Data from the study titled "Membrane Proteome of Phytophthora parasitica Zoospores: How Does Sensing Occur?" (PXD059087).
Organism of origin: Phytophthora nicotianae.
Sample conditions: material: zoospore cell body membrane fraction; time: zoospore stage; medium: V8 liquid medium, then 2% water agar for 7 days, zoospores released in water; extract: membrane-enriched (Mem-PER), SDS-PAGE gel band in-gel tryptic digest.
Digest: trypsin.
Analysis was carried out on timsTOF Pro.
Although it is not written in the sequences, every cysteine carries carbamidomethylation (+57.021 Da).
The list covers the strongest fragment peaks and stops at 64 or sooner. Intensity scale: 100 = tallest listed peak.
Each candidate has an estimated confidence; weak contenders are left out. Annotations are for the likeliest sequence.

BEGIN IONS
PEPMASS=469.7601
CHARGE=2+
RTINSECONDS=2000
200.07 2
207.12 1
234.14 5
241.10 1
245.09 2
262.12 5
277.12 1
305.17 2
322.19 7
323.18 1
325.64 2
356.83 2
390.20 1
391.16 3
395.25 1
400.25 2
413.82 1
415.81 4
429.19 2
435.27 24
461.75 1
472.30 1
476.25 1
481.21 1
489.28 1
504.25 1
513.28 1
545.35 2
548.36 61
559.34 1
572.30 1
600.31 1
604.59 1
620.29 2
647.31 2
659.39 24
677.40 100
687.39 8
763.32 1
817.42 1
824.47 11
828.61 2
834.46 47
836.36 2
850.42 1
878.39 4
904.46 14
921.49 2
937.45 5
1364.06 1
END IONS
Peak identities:
- 322.19: y2
- 435.27: y3
- 548.36: y4
- 677.40: y5
- 824.47: y6
- 391.16: b3
- 504.25: b4
- 659.39: y5-H2O
- 245.09: b2-NH3
- 476.25: a4
- 277.12: internal-FE
ID: NFELLFR (prob. 99%)
Mods: none
Mass error: +3.7 ppm
Matched intensity: 63%
Precursor neutral mass: 937.506 Da